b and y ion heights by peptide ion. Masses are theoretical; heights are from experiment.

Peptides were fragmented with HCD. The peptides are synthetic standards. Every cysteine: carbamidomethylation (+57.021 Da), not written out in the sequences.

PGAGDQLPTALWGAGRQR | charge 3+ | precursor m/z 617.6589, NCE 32
[
155.081; I=31 [b2]
175.119; I=9 [y1]
226.119; I=20 [b3]
283.140; I=12 [b4]
303.178; I=2 [y2]
398.167; I=25 [b5]
415.723; I=2 [y7^2]
472.265; I=1 [y8^2]
507.783; I=1 [y9^2]
526.226; I=4 [b6]
606.833; I=82 [y11^2]
639.310; I=8 [b7]
644.359; I=5 [y6]
663.375; I=28 [y12^2]
727.405; I=67 [y13^2]
784.918; I=17 [y14^2]
813.429; I=61 [y15^2]
830.438; I=4 [y7]
837.410; I=1 [b9]
848.948; I=44 [y16^2]
877.458; I=100 [y17^2]
908.447; I=2 [b10]
943.522; I=1 [y8]
1021.531; I=1 [b11]
1212.660; I=2 [y11]
]

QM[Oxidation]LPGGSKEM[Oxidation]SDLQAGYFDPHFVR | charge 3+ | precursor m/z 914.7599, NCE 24
[
175.119; I=19 [y1]
274.187; I=8 [y2]
276.101; I=42 [b2]
328.187; I=14 [y5^2]
389.185; I=47 [b3]
569.277; I=17 [y9^2]
604.796; I=11 [y10^2]
655.367; I=100 [y5]
668.825; I=8 [y11^2]
703.818; I=11 [b13^2]
725.367; I=11 [y12^2]
767.847; I=11 [b14^2]
770.394; I=22 [y6]
803.366; I=17 [b15^2]
815.408; I=8 [b8]
831.877; I=17 [b16^2]
917.463; I=42 [y7]
1044.456; I=19 [b19^2]
1080.526; I=25 [y8]
1137.548; I=67 [y9]
1177.547; I=81 [y21^2]
1178.518; I=44 [b11]
1208.585; I=47 [y10]
1234.089; I=22 [y22^2]
1336.643; I=17 [y11]
]

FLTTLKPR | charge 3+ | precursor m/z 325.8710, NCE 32
[
175.119; I=31 [y1]
257.179; I=8 [y4^2]
261.160; I=8 [b2]
272.172; I=95 [y2]
307.703; I=30 [y5^2]
358.227; I=24 [y6^2]
400.267; I=79 [y3]
414.769; I=4 [y7^2]
513.351; I=100 [y4]
614.398; I=87 [y5]
715.446; I=42 [y6]
]

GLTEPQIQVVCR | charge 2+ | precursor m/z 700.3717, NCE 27
[
171.113; I=9 [b2]
175.119; I=4 [y1]
272.160; I=15 [b3]
335.150; I=7 [y2]
401.203; I=6 [b4]
434.218; I=10 [y3]
500.274; I=90 [y8^2]
533.286; I=10 [y4]
564.795; I=3 [y9^2]
615.319; I=3 [y10^2]
626.314; I=3 [b6]
661.345; I=21 [y5]
739.398; I=3 [b7]
774.429; I=13 [y6]
902.488; I=5 [y7]
966.525; I=1 [b9]
999.540; I=100 [y8]
1128.583; I=7 [y9]
1229.631; I=4 [y10]
]

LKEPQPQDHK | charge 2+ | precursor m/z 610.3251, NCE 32
[
147.113; I=12 [y1]
242.186; I=37 [b2]
284.172; I=29 [y2]
371.229; I=67 [b3]
425.214; I=12 [y7^2]
553.783; I=15 [y9^2]
624.310; I=51 [y5]
849.421; I=100 [y7]
936.479; I=13 [b8]
978.464; I=27 [y8]
]

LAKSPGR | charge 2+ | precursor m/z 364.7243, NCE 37
[
175.119; I=49 [y1]
272.664; I=6 [y5^2]
329.193; I=60 [y3]
416.225; I=100 [y4]
544.320; I=49 [y5]
615.357; I=35 [y6]
]

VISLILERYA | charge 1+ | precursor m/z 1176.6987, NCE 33
[
213.160; I=17 [b2]
300.192; I=37 [b3]
409.219; I=100 [y3]
413.276; I=87 [b4]
526.360; I=74 [b5]
538.262; I=10 [y4]
639.444; I=20 [b6]
651.346; I=16 [y5]
768.487; I=13 [b7]
877.514; I=10 [y7]
924.588; I=97 [b8]
]

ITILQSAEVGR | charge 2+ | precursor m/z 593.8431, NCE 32
[
175.119; I=39 [y1]
215.139; I=68 [b2]
232.140; I=13 [y2]
328.223; I=16 [b3]
331.209; I=11 [y3]
373.693; I=5 [y7^2]
430.235; I=4 [y8^2]
441.307; I=4 [b4]
460.251; I=10 [y4]
531.289; I=19 [y5]
618.321; I=78 [y6]
746.379; I=100 [y7]
859.463; I=87 [y8]
972.547; I=50 [y9]
1073.595; I=20 [y10]
]